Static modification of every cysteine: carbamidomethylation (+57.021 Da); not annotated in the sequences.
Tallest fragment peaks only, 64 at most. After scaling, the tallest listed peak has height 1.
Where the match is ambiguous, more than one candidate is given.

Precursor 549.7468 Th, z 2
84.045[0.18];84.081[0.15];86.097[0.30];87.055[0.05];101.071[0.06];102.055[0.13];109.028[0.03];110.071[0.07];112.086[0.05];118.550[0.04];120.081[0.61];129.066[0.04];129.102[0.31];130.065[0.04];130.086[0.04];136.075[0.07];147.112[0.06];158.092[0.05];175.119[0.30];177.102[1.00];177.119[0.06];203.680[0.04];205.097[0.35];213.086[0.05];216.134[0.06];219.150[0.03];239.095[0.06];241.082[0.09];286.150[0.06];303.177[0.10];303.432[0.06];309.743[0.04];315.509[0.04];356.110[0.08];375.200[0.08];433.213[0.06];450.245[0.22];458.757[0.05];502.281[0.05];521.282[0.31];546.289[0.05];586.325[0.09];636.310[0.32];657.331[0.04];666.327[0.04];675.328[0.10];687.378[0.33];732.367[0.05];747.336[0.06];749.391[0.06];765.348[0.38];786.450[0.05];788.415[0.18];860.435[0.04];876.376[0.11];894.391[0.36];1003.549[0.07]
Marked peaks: 175.119 (y1); 303.177 (y2); 450.245 (y3); 521.282 (y4); 636.310 (y5); 765.348 (y6); 894.391 (y7); 205.097 (b2); 158.092 (y1-NH3); 286.150 (y2-NH3); 747.336 (y6-H2O); 876.376 (y7-H2O); 177.102 (a2); 84.045 (imm. E-H2O); 101.071 (imm. Q); 102.055 (imm. E); 112.086 (imm. R-NH3); 120.081 (imm. F)
Suggested sequence: GFEEDAFQR
Probability: 99%
Modifications: none | Molecular formula: C48H67N13O17 | Mass error: +1.1 ppm | Share of listed intensity explained: 60% | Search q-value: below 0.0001 | Source protein: Intracellular serine protease (BATR1942_04315, A0ABM5LVQ0) | Residues: 261-269

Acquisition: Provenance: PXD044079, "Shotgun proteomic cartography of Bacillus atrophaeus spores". Sample origin: Bacillus atrophaeus ATCC 9372. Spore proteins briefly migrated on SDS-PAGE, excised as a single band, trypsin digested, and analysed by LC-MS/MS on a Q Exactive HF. Sample details: strain: ATCC 9372; material: spores; extract: SDS-PAGE single band, trypsin digest. Peptides were generated by digestion with trypsin. Recorded on Q Exactive HF.